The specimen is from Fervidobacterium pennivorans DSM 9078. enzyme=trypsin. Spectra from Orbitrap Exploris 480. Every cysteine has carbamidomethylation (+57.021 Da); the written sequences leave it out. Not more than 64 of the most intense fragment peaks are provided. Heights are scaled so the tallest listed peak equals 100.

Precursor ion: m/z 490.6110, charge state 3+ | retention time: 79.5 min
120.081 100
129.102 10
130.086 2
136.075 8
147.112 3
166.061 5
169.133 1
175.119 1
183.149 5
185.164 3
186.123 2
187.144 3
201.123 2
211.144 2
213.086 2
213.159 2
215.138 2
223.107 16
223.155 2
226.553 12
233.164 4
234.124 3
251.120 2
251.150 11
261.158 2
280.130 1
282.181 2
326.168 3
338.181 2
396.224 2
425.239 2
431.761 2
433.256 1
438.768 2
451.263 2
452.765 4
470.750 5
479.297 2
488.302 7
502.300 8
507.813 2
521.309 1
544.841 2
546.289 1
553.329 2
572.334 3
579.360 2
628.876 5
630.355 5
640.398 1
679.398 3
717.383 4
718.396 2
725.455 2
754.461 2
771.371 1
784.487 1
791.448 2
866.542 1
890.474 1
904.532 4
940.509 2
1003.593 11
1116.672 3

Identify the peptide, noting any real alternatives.
IHSLKPDLVIMFG, near certain

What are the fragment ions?
  120.081 immonium F
  223.107 y2
  251.150 b2
  1003.593 b9
  502.300 b9 2+
  452.765 b8 2+
  904.532 b8
  185.164 internal LV-CO
  326.168 internal PDL
  1116.672 b10
  338.181 b3
  223.155 a2
  201.123 internal SL
  579.360 b5
  425.239 internal PDLV
  213.159 internal LV
  451.263 b4
  213.086 internal PD
  396.224 b7 2+
  433.256 b4-H2O

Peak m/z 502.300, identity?
m/z 502.300 is assigned as b9 2+, that is, the first 9 residues (IHSLKPDLV), charge 2+.